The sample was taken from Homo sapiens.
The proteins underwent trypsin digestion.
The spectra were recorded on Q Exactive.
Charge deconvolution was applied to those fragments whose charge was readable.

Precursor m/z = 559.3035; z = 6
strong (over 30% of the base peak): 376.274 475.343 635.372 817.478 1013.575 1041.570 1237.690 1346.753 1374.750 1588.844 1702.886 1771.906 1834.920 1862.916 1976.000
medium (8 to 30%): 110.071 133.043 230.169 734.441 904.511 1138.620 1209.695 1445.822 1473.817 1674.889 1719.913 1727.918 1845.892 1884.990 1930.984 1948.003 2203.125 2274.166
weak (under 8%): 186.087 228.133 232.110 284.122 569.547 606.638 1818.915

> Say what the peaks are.
376.274 y(1); 475.343 y(2); 635.372 y(3); 734.441 y(4); 817.478 b(3); 904.511 b(4); 1041.570 b(5); 1138.620 b(6); 1237.690 b(7); 1374.750 b(8); 1473.817 b(9); 1588.844 b(10); 1702.886 b(11); 1862.916 b(12); 1976.000 b(13); 2203.125 b(15); 2274.166 b(16); 1845.892 b(12)-NH3; 1013.575 a(5); 1209.695 a(7); 1346.753 a(8); 1445.822 a(9); 1674.889 a(11); 1834.920 a(12); 1948.003 a(13); 186.087 internal-NA; 228.133 internal-LN; 110.071 immonium H; 133.043 immonium C(cam); 230.169 whole tag

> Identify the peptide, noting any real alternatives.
{"[+229.1629]-K[+229.1629]DDSHPVHVDNC[+57.0215]ILNAETLVC[+57.0215]VK[+229.1629]": "almost certain, 99%"}

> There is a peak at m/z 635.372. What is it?
m/z 635.372: y(3), the last 3 residues (CVK), charge 1+.

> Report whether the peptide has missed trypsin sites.
Missed sites: 1, after K1.

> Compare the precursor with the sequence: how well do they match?
That is an error of +1.3 ppm, since the calculated m/z is 559.3028.